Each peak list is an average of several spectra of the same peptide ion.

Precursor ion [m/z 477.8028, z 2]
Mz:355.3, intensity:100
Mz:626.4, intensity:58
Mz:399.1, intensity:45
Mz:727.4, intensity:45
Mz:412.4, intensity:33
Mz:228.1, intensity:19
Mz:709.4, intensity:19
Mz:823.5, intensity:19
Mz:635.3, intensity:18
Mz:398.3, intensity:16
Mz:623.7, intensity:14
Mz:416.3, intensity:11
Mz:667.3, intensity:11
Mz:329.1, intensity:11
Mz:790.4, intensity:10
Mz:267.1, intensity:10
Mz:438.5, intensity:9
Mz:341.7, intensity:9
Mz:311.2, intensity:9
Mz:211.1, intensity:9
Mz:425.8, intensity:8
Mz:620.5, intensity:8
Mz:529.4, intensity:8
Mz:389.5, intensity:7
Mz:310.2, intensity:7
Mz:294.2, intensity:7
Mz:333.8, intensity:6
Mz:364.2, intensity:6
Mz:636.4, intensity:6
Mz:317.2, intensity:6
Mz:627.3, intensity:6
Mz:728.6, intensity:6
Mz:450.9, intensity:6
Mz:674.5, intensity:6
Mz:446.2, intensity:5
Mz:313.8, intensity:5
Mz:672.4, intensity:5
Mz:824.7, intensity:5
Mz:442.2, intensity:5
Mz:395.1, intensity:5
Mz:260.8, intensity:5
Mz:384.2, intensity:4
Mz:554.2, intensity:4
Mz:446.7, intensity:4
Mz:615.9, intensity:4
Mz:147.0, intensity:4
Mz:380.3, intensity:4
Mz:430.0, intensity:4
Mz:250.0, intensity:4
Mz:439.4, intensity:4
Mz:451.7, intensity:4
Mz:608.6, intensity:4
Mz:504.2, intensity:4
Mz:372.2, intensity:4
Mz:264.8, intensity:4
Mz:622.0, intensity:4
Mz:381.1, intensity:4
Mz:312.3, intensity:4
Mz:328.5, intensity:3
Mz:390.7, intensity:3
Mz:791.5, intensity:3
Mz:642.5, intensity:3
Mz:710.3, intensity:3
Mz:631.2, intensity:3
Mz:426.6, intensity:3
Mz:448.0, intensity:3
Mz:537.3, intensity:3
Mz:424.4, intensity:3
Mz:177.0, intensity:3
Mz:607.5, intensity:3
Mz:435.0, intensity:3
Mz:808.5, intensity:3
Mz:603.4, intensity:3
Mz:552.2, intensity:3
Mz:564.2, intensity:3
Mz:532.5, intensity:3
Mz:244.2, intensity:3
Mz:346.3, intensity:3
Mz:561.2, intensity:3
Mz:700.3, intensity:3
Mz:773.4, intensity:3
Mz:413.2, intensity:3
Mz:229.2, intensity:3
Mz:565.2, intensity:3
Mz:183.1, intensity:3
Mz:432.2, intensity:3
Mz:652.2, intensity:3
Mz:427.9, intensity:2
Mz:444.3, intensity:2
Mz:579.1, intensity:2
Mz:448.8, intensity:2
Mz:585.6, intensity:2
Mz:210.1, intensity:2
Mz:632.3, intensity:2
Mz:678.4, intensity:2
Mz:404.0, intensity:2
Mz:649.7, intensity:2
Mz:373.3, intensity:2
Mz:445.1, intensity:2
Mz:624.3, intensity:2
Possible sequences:
* INTPIVAVK, probability 99%
Calculated monoisotopic mass: 953.5910 Da | Matched intensity: 50% | Protein match: Eukaryotic translation initiation factor 5B (SPAC56F8.03, Q10251)
Ions assigned: 147.0 y1, 317.2 y3, 416.3 y4, 529.4 y5, 626.4 y6, 727.4 y7, 228.1 b2, 329.1 b3, 709.4 b7, 808.5 b8, 355.3 y7-H2O^2, 823.5 y8-H2O, 412.4 y8-H2O^2, 210.1 b2-H2O, 211.1 b2-NH3, 311.2 b3-H2O, 790.4 b8-H2O, 398.3 y4-H2O or a4, 627.3 y6 M+1, 710.3 b7 M+1, 728.6 y7 M+1

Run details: Sample source (organism): Schizosaccharomyces pombe. These are CID spectra. Fragments were measured at unit resolution, so match them within 0.5 m/z.